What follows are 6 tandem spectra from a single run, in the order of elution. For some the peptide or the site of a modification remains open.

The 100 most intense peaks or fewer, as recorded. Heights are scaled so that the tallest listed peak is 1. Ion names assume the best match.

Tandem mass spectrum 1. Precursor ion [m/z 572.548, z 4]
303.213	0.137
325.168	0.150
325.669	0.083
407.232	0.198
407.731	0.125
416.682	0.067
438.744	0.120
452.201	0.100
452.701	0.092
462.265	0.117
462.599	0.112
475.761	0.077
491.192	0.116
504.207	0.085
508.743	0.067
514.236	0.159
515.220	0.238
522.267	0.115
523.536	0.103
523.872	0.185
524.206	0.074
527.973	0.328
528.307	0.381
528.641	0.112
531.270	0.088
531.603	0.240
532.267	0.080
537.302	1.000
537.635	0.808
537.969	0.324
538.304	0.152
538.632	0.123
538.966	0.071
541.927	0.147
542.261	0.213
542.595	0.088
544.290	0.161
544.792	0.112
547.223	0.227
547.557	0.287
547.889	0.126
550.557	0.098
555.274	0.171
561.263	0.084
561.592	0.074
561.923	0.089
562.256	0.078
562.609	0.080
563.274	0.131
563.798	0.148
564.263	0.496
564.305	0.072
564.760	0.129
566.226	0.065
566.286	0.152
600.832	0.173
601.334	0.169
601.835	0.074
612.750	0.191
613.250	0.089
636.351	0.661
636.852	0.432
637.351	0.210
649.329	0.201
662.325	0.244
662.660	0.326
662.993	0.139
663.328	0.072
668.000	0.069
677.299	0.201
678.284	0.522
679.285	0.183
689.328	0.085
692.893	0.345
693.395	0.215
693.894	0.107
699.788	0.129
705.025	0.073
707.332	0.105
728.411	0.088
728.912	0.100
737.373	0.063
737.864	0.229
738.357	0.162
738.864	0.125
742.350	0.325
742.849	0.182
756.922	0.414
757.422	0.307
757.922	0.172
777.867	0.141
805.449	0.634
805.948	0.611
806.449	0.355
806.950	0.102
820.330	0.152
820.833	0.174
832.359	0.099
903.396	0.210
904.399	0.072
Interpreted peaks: 303.213 = y(2), 407.232 = y(7)^2+, 475.761 = y(8)^2+, 544.290 = y(9)^2+, 600.832 = y(10)^2+, 636.351 = y(11)^2+, 692.893 = y(12)^2+, 462.265 = y(12)^3+, 728.411 = y(13)^2+, 756.922 = y(14)^2+, 805.449 = y(15)^2+, 537.302 = y(15)^3+, 515.220 = b(4), 678.284 = b(5), 832.359 = b(7), 416.682 = b(7)^2+, 903.396 = b(8), 452.201 = b(8)^2+, 508.743 = b(9)^2+, 737.864 = b(13)^2+, 562.609 = b(15)^3+, 662.325 = b(18)^3+, 705.025 = b(19)^3+, 777.867 = b(14)-NH3^2+, 504.207 = int QN[Deamidated]YP, 407.731 = y(7)^2+ 13C, 452.701 = b(8)^2+ 13C, 462.599 = y(12)^3+ 13C, 537.635 = y(15)^3+ 13C, 537.969 = y(15)^3+ 13C2, 538.304 = y(15)^3+ 13C3, 544.792 = y(9)^2+ 13C, 601.334 = y(10)^2+ 13C, 601.835 = y(10)^2+ 13C2, 636.852 = y(11)^2+ 13C, 637.351 = y(11)^2+ 13C2, 662.660 = b(18)^3+ 13C, 662.993 = b(18)^3+ 13C2, 663.328 = b(18)^3+ 13C3, 679.285 = b(5) 13C, 693.395 = y(12)^2+ 13C, 693.894 = y(12)^2+ 13C2, 728.912 = y(13)^2+ 13C, 757.422 = y(14)^2+ 13C, 757.922 = y(14)^2+ 13C2, 805.948 = y(15)^2+ 13C, 806.449 = y(15)^2+ 13C2, 806.950 = y(15)^2+ 13C3, 904.399 = b(8) 13C
Best hit: RDQN[Deamidated]YPGAIAIHHPNVAEKR, moderate, 80%; else RDQ[Deamidated]NYPGAIAIHHPNVAEKR, very low, 20%

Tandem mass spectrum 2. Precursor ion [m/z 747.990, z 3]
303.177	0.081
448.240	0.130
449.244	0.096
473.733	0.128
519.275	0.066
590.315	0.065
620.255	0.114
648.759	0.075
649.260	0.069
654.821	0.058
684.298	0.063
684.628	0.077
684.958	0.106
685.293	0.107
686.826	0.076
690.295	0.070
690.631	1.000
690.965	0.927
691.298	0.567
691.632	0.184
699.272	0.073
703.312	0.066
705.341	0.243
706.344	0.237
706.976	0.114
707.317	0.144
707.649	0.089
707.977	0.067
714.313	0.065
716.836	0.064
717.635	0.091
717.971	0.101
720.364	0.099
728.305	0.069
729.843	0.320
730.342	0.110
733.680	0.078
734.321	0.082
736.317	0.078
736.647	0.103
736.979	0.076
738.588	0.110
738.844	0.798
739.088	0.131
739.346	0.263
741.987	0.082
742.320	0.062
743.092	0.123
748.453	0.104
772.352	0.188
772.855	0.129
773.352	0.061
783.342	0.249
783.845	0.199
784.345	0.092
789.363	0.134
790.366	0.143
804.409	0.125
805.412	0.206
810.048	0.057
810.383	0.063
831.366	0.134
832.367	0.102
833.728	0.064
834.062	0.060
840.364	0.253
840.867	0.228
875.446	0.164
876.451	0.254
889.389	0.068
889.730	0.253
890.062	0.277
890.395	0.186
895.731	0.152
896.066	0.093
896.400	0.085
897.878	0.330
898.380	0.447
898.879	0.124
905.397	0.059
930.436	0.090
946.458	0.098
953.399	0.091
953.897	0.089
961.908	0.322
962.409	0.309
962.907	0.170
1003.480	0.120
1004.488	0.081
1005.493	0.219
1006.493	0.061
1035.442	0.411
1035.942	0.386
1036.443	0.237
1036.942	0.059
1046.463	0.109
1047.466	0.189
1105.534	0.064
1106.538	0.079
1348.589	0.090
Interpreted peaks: 303.177 = y(3), 720.364 = y(7), 946.458 = y(9), 473.733 = y(9)^2+, 1003.480 = y(10), 783.342 = y(15)^2+, 840.364 = y(16)^2+, 897.878 = y(17)^2+, 961.908 = y(18)^2+, 1035.442 = y(19)^2+, 690.631 = y(19)^3+, 714.313 = y(20)^3+, 831.366 = b(8), 953.399 = y(18)-NH3^2+, 741.987 = precursor-H2O^3+, 690.965 = y(19)^3+ 13C, 691.298 = y(19)^3+ 13C2, 691.632 = y(19)^3+ 13C3, 742.320 = precursor-H2O^3+ 13C, 783.845 = y(15)^2+ 13C, 784.345 = y(15)^2+ 13C2, 832.367 = b(8) 13C, 840.867 = y(16)^2+ 13C, 898.380 = y(17)^2+ 13C, 898.879 = y(17)^2+ 13C2, 953.897 = y(18)-NH3^2+ 13C, 962.409 = y(18)^2+ 13C, 962.907 = y(18)^2+ 13C2, 1004.488 = y(10) 13C, 1035.942 = y(19)^2+ 13C, 1036.443 = y(19)^2+ 13C2, 1036.942 = y(19)^2+ 13C3
Best hit: TAFQDNPGEQEGPETTQSAGR plus a sodium ion in place of a proton (+21.982 Da), site not determined, high, 90%

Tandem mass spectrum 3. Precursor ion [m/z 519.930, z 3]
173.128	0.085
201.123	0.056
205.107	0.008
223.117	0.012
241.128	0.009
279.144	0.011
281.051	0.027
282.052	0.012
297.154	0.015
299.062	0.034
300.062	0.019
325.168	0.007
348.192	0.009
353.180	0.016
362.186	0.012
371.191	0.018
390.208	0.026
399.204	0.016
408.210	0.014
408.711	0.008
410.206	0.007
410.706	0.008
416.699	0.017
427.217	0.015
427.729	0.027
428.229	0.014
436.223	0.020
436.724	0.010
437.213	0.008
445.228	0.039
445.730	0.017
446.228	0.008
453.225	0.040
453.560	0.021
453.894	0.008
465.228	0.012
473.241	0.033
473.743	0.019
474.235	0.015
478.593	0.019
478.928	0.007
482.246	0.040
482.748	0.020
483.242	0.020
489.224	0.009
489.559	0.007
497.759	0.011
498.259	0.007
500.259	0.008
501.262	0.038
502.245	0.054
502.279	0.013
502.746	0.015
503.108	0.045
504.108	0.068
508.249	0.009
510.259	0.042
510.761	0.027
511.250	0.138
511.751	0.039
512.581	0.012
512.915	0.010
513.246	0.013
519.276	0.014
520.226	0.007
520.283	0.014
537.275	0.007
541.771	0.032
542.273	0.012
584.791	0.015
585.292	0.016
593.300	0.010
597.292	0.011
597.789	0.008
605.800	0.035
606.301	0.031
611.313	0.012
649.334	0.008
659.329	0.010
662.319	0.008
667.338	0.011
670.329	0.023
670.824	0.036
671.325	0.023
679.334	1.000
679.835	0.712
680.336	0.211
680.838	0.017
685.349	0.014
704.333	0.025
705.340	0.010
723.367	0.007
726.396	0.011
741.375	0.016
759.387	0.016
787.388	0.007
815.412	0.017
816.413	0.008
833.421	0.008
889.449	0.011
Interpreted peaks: 390.208 = y(3), 704.333 = y(6), 416.699 = y(7)^2+, 473.241 = y(8)^2+, 541.771 = y(9)^2+, 605.800 = y(10)^2+, 679.334 = y(11)^2+, 453.225 = y(11)^3+, 201.123 = b(2), 348.192 = b(3), 726.396 = b(6), 427.729 = b(7)^2+, 584.791 = b(10)^2+, 500.259 = y(4)-H2O, 597.292 = y(10)-NH3^2+, 670.329 = y(11)-H2O^2+, 670.824 = y(11)-NH3^2+, 173.128 = a(2), 428.229 = b(7)^2+ 13C, 453.560 = y(11)^3+ 13C, 453.894 = y(11)^3+ 13C2, 473.743 = y(8)^2+ 13C, 542.273 = y(9)^2+ 13C, 585.292 = b(10)^2+ 13C, 597.789 = y(10)-NH3^2+ 13C, 606.301 = y(10)^2+ 13C, 671.325 = y(11)-NH3^2+ 13C, 679.835 = y(11)^2+ 13C, 680.336 = y(11)^2+ 13C2, 680.838 = y(11)^2+ 13C3, 705.340 = y(6) 13C
Best hit: SIFQHIQS[Formyl]AQSQR, high, 85%; else anything else, very low, 15%

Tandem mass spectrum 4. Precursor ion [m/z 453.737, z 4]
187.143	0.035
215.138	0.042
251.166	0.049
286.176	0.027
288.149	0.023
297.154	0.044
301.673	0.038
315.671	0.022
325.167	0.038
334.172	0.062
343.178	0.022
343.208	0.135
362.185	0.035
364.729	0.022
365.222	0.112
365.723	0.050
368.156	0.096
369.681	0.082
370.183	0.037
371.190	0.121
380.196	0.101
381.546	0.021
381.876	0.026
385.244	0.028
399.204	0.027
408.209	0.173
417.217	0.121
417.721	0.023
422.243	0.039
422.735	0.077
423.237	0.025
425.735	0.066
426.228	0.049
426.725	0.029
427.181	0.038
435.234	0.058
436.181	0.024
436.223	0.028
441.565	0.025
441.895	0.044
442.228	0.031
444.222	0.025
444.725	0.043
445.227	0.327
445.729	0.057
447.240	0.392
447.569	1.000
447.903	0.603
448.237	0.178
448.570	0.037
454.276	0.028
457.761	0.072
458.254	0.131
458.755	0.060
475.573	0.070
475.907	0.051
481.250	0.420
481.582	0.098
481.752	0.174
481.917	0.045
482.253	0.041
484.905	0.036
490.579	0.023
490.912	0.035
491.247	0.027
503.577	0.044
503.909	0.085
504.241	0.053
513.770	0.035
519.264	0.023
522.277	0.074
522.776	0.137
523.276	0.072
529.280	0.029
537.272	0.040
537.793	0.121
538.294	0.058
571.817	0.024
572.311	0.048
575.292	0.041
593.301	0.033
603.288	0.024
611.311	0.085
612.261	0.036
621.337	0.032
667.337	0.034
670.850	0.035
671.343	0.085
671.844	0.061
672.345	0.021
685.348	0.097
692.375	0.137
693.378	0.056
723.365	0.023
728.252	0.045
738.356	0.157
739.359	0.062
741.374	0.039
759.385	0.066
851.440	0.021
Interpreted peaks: none
Best hit: no peptide assigned

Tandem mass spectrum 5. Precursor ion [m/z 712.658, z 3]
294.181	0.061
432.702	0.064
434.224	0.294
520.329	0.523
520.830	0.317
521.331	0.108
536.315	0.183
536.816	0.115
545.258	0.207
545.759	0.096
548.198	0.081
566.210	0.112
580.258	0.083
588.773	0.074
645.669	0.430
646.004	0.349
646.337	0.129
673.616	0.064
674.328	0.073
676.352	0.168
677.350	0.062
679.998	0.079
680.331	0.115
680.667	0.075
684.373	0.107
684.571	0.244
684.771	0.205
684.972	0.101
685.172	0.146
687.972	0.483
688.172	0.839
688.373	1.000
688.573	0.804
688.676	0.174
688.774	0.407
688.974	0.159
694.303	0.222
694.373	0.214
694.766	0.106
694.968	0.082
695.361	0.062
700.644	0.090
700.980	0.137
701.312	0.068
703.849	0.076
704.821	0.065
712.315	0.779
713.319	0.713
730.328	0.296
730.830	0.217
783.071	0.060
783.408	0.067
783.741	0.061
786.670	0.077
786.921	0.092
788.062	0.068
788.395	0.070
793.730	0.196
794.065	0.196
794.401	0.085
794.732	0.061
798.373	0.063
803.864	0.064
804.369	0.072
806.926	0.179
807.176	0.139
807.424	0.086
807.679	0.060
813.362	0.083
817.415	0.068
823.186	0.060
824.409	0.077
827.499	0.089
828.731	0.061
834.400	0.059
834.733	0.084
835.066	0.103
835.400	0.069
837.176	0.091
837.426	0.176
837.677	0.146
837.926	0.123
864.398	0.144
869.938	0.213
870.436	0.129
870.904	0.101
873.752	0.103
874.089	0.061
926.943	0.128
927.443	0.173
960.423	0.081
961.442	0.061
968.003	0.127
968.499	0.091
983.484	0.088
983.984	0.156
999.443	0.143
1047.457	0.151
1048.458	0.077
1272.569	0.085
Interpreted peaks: none
Best hit: unknown

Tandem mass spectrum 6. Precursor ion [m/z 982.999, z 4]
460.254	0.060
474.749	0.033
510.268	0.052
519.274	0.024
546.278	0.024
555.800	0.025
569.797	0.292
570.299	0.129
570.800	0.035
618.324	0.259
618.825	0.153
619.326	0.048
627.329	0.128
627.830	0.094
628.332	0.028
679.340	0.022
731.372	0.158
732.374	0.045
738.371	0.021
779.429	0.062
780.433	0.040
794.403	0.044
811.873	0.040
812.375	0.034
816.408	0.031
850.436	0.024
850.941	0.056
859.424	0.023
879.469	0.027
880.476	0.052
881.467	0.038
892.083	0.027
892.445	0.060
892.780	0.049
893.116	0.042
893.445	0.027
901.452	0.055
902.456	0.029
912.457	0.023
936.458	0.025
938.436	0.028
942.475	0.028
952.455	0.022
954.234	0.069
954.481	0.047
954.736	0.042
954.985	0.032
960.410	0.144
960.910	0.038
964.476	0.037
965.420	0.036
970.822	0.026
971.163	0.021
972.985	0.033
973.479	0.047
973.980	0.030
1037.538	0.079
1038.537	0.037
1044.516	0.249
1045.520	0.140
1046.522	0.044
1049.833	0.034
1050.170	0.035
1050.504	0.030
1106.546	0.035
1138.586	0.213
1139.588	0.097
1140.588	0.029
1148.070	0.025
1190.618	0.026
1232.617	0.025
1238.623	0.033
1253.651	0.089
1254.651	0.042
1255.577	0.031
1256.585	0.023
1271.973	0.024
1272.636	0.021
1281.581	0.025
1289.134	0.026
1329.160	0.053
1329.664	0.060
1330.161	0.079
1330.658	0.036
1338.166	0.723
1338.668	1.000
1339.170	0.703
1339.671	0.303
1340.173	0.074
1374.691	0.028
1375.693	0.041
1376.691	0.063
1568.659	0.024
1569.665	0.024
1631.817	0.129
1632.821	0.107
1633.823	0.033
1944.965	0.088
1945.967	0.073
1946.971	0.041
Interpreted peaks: 794.403 = y(9), 1253.651 = y(14), 1044.516 = b(10), 1238.623 = b(12), 1944.965 = b(18), 679.340 = y(8)-H2O, 1138.586 = y(13)-H2O, 1045.520 = b(10) 13C, 1046.522 = b(10) 13C2, 1139.588 = y(13)-H2O 13C, 1140.588 = y(13)-H2O 13C2, 1254.651 = y(14) 13C, 1945.967 = b(18) 13C, 1946.971 = b(18) 13C2
Best hit: VPLTAPNGMYPPPPQQQQPPPPADGVPPPPAPGPPASATP with an M+1 precursor, low, 60%; else anything else, low, 40%

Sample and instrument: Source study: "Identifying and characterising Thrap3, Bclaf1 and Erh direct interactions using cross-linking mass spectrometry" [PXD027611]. This one is from Mus musculus. Nuclear extract anti-ARID1A IP on Protein G Dynabeads, on-bead DSSO cross-linking, Tris quench, LysC/trypsin digestion, high-pH reversed-phase fractionation (8 fractions), nanoLC C18 Orbitrap Lumos, CID-MS2/MS3 targeted on DSSO mass difference. The sample: strain: mouse embryonic stem cells; material: nuclear extract; treatment: DSSO cross-linking; extract: anti-ARID1A immunoprecipitation, high-pH reversed-phase fractionated. Proteolysis was carried out with trypsin. For these measurements the instrument was Orbitrap Fusion Lumos and fragmentation was done by CID.